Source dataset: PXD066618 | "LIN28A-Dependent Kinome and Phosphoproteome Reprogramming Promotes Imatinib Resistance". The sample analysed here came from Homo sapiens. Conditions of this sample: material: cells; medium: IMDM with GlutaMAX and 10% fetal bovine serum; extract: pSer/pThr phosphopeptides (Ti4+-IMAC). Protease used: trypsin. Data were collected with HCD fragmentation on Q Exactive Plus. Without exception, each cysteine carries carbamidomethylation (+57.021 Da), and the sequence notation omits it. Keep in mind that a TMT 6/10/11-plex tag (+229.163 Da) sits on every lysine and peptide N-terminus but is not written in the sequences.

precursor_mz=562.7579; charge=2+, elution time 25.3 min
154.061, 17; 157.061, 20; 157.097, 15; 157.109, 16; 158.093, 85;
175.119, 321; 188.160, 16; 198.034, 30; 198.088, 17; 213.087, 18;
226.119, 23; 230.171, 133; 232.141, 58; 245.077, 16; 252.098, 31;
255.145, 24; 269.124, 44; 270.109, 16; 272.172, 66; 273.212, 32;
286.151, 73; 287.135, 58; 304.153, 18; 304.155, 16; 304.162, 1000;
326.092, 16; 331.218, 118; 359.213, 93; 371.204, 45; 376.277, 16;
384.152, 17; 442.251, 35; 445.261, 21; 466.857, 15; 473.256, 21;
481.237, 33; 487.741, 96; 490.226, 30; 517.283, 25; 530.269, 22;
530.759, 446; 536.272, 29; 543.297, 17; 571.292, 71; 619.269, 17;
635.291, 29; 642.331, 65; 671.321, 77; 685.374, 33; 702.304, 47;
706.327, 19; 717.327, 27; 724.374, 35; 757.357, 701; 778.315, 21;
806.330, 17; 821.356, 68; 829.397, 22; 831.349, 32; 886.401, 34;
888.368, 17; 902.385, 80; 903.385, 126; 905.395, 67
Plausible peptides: {"EM[+15.9949]EADER": "99%"}
Mods: oxidation on M2 | Chemical formula: C41[13C]4H74N11[15N]O19S | Calculated mass: 1123.5018 Da | Error: -0.5 ppm | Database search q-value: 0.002 | Protein's organism: Homo sapiens | Precursor neutral mass: 1123.501 Da | Order not shown by the fragments: none
Peak identities:
157.109	y1-H2O
158.093	y1-NH3
175.119	y1
230.171	intact tag
286.151	y2-H2O
287.135	y2-NH3
304.162	y2
331.218	a1
359.213	b1
442.251	b2-CH4SO
490.226	y4
530.759	p-CH4SO^2+
571.292	b3-CH4SO
619.269	y5
635.291	b3
642.331	b4-CH4SO
702.304	y6-CH4SO
706.327	b4
757.357	b5-CH4SO
821.356	b5
886.401	b6-CH4SO